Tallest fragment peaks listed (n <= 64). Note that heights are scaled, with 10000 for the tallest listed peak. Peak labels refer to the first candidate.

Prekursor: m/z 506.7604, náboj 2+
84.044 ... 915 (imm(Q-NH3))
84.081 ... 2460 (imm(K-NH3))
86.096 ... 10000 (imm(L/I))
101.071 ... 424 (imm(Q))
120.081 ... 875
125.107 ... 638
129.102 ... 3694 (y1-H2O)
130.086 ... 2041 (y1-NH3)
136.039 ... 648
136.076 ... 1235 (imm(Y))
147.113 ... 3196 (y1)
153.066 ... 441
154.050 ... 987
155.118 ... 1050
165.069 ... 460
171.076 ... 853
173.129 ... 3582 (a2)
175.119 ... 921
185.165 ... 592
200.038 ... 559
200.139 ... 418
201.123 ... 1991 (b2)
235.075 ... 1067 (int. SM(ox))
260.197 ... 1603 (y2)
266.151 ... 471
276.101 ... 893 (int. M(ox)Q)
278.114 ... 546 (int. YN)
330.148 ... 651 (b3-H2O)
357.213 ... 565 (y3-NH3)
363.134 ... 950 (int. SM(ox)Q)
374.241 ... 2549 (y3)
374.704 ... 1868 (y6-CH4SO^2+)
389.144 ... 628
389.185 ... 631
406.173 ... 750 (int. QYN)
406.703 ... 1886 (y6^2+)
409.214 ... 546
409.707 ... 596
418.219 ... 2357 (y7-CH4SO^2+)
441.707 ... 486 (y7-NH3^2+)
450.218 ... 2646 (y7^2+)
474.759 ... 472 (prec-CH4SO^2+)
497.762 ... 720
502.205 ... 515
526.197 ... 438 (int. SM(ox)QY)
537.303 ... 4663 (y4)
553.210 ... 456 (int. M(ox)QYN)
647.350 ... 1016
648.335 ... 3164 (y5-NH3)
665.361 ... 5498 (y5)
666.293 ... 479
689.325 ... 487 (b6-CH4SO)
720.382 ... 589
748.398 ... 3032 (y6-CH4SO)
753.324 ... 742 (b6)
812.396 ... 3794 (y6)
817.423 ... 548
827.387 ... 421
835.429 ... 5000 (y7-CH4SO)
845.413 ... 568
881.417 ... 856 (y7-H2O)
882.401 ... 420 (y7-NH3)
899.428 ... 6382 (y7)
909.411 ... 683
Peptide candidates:
1. LSM(ox)QYNLK (very strong)
PTMs: oxidation on M3; Molecular formula: C44H73N11O14S; Species: Pisum sativum

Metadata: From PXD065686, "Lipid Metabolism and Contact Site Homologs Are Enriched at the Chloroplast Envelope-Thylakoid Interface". The sample was prepared from Lathyrus oleraceus. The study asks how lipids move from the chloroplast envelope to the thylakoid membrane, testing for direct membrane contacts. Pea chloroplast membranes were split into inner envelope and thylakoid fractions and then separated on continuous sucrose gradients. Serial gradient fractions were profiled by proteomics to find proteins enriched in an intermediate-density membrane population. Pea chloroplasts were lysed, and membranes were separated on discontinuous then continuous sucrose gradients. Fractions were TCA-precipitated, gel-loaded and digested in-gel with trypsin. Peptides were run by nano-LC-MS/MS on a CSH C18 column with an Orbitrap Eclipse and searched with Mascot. The sample: material: chloroplast membrane fraction; extract: sucrose gradient membrane fraction, in-gel tryptic digest. Proteolytic enzyme: trypsin. These spectra were measured on Orbitrap Eclipse.